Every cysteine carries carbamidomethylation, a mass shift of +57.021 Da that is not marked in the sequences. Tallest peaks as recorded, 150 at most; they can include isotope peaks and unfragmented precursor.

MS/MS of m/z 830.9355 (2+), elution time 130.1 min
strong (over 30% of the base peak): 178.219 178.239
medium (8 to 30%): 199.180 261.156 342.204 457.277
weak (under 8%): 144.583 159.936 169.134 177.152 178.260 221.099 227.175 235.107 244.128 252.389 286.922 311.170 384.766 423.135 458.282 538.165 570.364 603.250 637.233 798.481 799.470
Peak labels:
ion	m/z
y2	261.156
y4	457.277
y5	570.364
y7	798.481
b2	227.175
b3	342.204
y2-NH3	244.128
a2	199.180
int(PVN)	311.170
int(DFC)	423.135
int(DFCD)	538.165
y4 isotope	458.282
Peptide: LIDFCDVLDIPVNK
P(correct): 90%
Other candidates: -
Precursor error: +1.4 ppm
Explained intensity: 33%
Bond coverage: 6 of 13
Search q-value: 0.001
Observed mass: 1659.856 Da
Order not shown by the fragments: F4-V7, L8-D9, P11-V12, N13-K14

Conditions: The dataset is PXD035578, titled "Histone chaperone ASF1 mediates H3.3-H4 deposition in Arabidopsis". Material from Arabidopsis thaliana was analysed. Experimental condition: strain: Col-0; method: IP-MS, 140 min gradient, Orbitrap. The sample was digested using trypsin. Fragment ions were generated by HCD.